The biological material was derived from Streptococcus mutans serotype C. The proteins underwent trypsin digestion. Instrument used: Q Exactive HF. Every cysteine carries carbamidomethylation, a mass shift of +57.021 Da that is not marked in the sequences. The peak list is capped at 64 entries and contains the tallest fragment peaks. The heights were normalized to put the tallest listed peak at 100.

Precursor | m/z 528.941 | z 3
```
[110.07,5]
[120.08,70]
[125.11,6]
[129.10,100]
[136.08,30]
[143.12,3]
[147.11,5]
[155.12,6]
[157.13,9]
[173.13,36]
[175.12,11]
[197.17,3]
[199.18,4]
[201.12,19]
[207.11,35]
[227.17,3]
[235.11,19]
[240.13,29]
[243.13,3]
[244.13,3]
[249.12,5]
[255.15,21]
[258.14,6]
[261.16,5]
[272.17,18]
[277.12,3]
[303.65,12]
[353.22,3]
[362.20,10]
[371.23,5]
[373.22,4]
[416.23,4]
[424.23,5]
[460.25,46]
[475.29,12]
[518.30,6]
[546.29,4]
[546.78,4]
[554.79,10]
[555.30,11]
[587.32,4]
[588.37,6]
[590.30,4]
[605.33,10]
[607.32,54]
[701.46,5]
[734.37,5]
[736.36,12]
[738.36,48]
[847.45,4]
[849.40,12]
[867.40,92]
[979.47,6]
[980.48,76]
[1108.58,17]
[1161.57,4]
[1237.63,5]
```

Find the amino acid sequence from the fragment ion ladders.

For the precursor at m/z 528.941 in charge state 3+, the neutral mass is 1583.801 Da.

From a start of water plus a proton (19.018), the y ions read from the C-terminal end:
y1 175.12: +156.10 = R
y2 272.17: +97.05 = P
y3 373.22: +101.05 = T
y4 460.25: +87.03 = S
y5 607.32: +147.07 = F
y6 738.36: +131.04 = M
y7 867.40: +129.04 = E
y8 980.48: +113.08 = L/I
y9 1108.58: +128.10 = K
y10 1237.63: +129.05 = E
Gap between the last y ion and the whole peptide (MH+): 347.18 = a stretch that the mass alone does not identify

b-ion ladder, read starting at the N-terminus, from a single proton (1.007):
b2 201.12: +200.11 = a mass that would fit L/I + S, or T + V
b 605.33: +404.21 = a stretch that the mass alone does not identify
b 847.45: +242.12 = a mass that would fit E + L/I, or K + N, or N + Q

Joining the ladders at b 201.12 and y 1237.63: 147.07 = F

The steps fix [200.11 Da]FEKLEMFSTPR, where a mass stands for residues that they leave open. Each L may be isoleucine.

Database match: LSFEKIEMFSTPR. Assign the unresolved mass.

- LS: calculated 200.116, observed 200.11
Peptide mass: 1583.802 Da (calculated).

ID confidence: firm
Explained peaks: y1 at 175.12 | y2 at 272.17 | y3 at 373.22 | y4 at 460.25 | y5 at 607.32 | y6 at 738.36 | y7 at 867.40 | y8 at 980.48 | y9 at 1108.58 | y9++ at 554.79 | y10 at 1237.63 | y12++ at 736.36 | b2 at 201.12 | b5 at 605.33 | b7 at 847.45 | b7++ at 424.23 | y2-NH3 at 255.15 | y5-NH3 at 590.30 | y7-H2O at 849.40 | b5-H2O at 587.32 | a2 at 173.13 | internal SF-CO at 207.11 | internal SF at 235.11 | internal EK-H2O at 240.13 | internal IE at 243.13 | internal FE-CO at 249.12 | internal EK at 258.14 | internal FE at 277.12 | internal EKI-H2O at 353.22 | internal EKI at 371.23 | internal FEKI at 518.30 | F immonium at 120.08 | y9++ isotope at 555.30
Another precursor seems to contribute: KYTHYNTALSYALLLTNK [z=4] - y1 at 147.11 | y2 at 261.16 | y3 at 362.20 | y4 at 475.29 | y5 at 588.37 | y6 at 701.46